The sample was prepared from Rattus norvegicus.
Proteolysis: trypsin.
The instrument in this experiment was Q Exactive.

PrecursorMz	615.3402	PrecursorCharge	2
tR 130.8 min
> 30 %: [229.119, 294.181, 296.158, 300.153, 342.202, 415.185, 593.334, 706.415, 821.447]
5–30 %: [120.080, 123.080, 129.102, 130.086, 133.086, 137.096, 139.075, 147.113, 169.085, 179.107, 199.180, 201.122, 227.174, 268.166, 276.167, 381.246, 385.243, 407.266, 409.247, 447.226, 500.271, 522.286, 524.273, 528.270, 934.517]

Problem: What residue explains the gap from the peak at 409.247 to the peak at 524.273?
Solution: With a residue mass of 115.027, aspartate (D) matches the gap of 115.026.

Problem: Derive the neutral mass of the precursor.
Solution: 1228.666 Da, obtained as 2 × (m/z − 1.00728).

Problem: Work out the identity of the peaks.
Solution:
147.113 y1 +K
294.181 y2 +F
407.266 y3 +L
522.286 y4 +D
593.334 y5 +A
706.415 y6 +I
821.447 y7 +D
934.517 y8 +L
296.158 b3 +[Gln->pyro-Glu]-QAL
409.247 b4 +L
524.273 b5 +D
129.102 y1-H2O
130.086 y1-NH3
268.166 a3
199.180 int. LL-CO
201.122 int. LD-CO
227.174 int. LL
229.119 int. LD
300.153 int. DIA
342.202 int. LLD
415.185 int. DIAD
447.226 int. ADLF
120.080 Imm-F

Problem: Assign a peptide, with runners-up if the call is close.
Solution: {"[Gln->pyro-Glu]-QALLDIADLFK": 0.99}

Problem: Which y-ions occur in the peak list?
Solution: y1, y2, y3, y4, y5, y6, y7 and y8.